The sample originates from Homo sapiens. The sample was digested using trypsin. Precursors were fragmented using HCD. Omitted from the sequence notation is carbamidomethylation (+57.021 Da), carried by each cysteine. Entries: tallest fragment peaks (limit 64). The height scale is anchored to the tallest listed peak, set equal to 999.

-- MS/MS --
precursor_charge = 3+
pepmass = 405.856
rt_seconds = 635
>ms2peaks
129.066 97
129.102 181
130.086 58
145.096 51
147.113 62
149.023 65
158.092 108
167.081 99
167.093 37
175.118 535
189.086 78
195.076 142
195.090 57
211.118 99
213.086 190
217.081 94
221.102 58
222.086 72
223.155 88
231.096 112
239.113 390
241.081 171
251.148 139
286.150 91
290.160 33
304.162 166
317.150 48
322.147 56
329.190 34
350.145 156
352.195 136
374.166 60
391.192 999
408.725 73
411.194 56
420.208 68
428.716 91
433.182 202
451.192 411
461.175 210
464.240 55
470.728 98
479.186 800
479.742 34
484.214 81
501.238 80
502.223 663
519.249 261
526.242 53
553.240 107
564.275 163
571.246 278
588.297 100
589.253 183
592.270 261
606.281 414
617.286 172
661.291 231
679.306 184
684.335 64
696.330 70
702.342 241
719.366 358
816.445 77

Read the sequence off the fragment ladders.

Taking the precursor at m/z 405.856 with its charge of 3+, we get a neutral mass of 1214.546 Da.

Stepping through the y ions from the C-terminus, beginning from water plus a proton (19.018):
y1 175.118: +156.100 = R
y2 304.162: +129.044 = E
y3 391.192: +87.030 = S
y4 519.249: +128.057 = Q
y5 606.281: +87.032 = S
y6 719.366: +113.085 = L/I
Remainder from the last y ion to MH+: 496.19 = an unresolved gap

That gives [gap 496.19]LSQSER; these steps do not settle the rest. Each L may be isoleucine.

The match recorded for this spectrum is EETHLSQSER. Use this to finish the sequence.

- EETH: calculated 496.192, observed 496.19
Whole peptide: calculated 1214.553 Da, measured 1214.546.

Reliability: very strong
Ion assignments:
y(1)-NH3+	158.092
y(1)+	175.118
int. SE-CO	189.086
int. TH-CO	211.118
int. SE	217.081
int. TH-H2O	221.102
int. HL-CO	223.155
a(2)+	231.096
int. TH	239.113
b(2)-H2O+	241.081
int. HL	251.148
y(2)-H2O+	286.150
y(2)+	304.162
int. THL	352.195
y(3)-NH3+	374.166
y(3)+	391.192
y(7)++	428.716
y(8)-NH3++	470.728
b(4)-H2O+	479.186
y(4)-H2O+	501.238
y(4)-NH3+	502.223
y(4)+	519.249
y(5)-NH3+	589.253
b(5)-H2O+	592.270
y(5)+	606.281
b(6)-H2O+	679.306
y(6)-NH3+	702.342
y(6)+	719.366